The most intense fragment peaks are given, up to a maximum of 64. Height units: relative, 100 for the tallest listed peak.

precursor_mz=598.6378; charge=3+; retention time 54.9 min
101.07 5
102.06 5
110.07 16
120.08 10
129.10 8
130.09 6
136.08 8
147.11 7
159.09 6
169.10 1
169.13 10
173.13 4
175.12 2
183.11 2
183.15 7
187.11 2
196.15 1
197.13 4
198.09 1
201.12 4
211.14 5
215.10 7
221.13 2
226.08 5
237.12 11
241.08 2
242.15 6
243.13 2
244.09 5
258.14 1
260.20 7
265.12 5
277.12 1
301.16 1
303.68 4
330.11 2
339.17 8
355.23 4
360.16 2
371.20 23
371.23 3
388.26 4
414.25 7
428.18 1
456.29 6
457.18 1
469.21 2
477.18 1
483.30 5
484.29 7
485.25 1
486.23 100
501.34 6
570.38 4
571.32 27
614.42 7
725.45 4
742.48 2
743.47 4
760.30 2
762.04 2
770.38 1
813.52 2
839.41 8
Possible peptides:
#1 VDMTFEEEAQLLQLK, probability 99%
PTMs: none
Molecular formula: C79H128N18O27S
Mass error: -0.1 ppm
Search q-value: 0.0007
Organism: Homo sapiens
Stretches of unproven order: V1-D2, M3-E8
Peak labels:
y1	147.11
y2	260.20
y3	388.26
y4	501.34
y5	614.42
y6	742.48
y7	813.52
b2	215.10
y1-H2O	129.10
y1-NH3	130.09
y3-NH3	371.23
y6-NH3	725.45
y14-NH3^2	839.41
a2	187.11
imm(Q)	101.07
imm(E)	102.06
imm(F)	120.08

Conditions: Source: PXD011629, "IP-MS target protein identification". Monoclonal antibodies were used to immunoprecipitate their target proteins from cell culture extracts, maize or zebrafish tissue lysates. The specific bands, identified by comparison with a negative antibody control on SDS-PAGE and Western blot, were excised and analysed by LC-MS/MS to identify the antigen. The sample: material: SDS-PAGE gel band of immunoprecipitate; treatment: immunoprecipitation with monoclonal antibody; extract: antibody pull-down, in-gel digest. Proteins were digested with trypsin. Note that fragmentation was by HCD.